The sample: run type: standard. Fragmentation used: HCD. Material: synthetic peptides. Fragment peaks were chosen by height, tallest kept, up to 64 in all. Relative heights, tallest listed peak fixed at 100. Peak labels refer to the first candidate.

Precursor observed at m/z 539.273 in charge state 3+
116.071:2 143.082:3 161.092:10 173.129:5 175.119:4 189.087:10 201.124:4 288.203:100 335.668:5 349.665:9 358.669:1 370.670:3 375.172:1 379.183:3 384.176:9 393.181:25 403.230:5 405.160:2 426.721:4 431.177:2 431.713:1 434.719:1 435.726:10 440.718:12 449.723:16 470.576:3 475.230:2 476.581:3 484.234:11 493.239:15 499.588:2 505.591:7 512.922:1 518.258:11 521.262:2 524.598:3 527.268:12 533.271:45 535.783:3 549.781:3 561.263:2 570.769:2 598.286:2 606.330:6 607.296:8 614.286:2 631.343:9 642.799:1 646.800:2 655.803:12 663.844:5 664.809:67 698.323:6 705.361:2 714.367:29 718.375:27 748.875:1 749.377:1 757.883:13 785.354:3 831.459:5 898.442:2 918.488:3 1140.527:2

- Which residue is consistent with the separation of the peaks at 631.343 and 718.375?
  That is a gap of 87.032, so it matches serine (S) (residue mass 87.032).

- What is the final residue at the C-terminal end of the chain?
  That is arginine (R).

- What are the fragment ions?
  - y_1, 175.119
- y_2, 288.203
- y_3, 403.230
- y_4, 518.258
- y_5, 631.343
- y_6, 718.375
- y_7, 831.459
- y_8, 918.488
- y_10(2+), 606.330
- y_11(2+), 663.844
- y_12(2+), 714.367
- y_12(3+), 476.581
- y_13(2+), 757.883
- y_13(3+), 505.591
- b_2, 189.087
- b_4, 405.160
- b_5, 561.263
- b_6, 698.323
- b_6(2+), 349.665
- b_7, 785.354
- b_7(2+), 393.181
- b_8, 898.442
- b_8(2+), 449.723
- b_9(2+), 493.239
- b_10(2+), 549.781
- b_11(2+), 607.296
- b_12(2+), 664.809
- y_12-H2O(2+), 705.361
- y_13-H2O(2+), 748.875
- y_13-NH3(2+), 749.377
- b_7-H2O(2+), 384.176
- b_8-H2O(2+), 440.718
- b_9-H2O(2+), 484.234
- b_11-H2O(2+), 598.286
- b_12-H2O(2+), 655.803
- a_2, 161.092
- prec-H2O(3+), 533.271
- internal SL-CO, 173.129
- internal SL, 201.124
- internal SLDD, 431.177

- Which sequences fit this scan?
  TSTDRHSLSLDDIR (high, 99%)